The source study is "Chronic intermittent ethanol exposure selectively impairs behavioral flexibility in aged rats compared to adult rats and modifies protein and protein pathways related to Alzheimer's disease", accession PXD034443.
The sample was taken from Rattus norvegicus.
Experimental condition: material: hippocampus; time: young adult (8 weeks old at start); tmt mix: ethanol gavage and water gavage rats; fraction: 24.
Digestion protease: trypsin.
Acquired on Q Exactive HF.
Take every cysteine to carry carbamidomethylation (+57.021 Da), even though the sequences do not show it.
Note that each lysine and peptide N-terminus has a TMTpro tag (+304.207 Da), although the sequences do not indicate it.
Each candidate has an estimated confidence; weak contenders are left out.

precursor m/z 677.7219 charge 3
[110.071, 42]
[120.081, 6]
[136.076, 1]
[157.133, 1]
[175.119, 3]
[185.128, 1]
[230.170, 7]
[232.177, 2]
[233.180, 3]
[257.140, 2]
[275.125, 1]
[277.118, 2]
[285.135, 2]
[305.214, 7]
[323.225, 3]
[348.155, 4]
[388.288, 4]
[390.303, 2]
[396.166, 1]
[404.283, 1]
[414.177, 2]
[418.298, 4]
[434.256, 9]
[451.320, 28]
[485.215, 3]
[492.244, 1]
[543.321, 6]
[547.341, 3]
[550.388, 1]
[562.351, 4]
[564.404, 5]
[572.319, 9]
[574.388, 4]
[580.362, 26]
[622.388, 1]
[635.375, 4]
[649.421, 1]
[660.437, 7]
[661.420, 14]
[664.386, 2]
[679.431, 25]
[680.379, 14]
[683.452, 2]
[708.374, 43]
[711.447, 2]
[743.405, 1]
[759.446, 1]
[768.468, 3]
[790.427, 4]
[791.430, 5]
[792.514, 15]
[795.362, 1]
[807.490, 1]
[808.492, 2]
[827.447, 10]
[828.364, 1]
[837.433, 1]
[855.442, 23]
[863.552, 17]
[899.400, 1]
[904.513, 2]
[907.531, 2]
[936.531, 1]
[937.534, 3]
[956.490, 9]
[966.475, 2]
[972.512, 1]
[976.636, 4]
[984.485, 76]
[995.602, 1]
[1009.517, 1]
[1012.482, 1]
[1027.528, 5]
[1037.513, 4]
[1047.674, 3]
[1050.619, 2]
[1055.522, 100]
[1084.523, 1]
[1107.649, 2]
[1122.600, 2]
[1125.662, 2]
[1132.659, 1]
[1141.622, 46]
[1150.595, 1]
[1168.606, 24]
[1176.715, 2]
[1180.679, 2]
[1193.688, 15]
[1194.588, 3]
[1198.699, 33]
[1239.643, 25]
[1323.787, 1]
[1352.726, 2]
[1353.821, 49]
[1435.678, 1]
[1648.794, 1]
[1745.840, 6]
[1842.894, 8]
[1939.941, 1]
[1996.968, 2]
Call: EHHFEAIALVEK
Probability: 99%
Molecular formula: C81[13C]14H149N19[15N]4O25 | Calculated monoisotopic mass: 2030.1446 Da | Explained intensity: 67% | Neutral mass: 2030.144 Da | Residues whose order the peaks leave open: none
Fragment ions: imm H at 110.07; imm F at 120.08; internal AI-CO at 157.13; internal AI at 185.13; internal HF-CO at 257.14; internal HH at 275.13; internal FE at 277.12; internal HF at 285.14; cleaved tag at 305.21; internal FEA at 348.16; internal HFE-H2O at 396.17; internal HFE at 414.18; b1 at 434.26; y1 at 451.32; internal HFEA at 485.22; a2 at 543.32; y2-H2O at 562.35; y2 at 580.36; y3-H2O at 661.42; y3 at 679.43; a3 at 680.38; b3 at 708.37; y4 at 792.51; a4 at 827.45; b4-H2O at 837.43; b4 at 855.44; y5 at 863.55; a5 at 956.49; b5-H2O at 966.48; y6 at 976.64; b5 at 984.49; a6 at 1027.53; b6-H2O at 1037.51; y7 at 1047.67; b6 at 1055.52; b7-H2O at 1150.60; b7 at 1168.61; y8 at 1176.72; b8 at 1239.64; y9 at 1323.79; b9 at 1352.73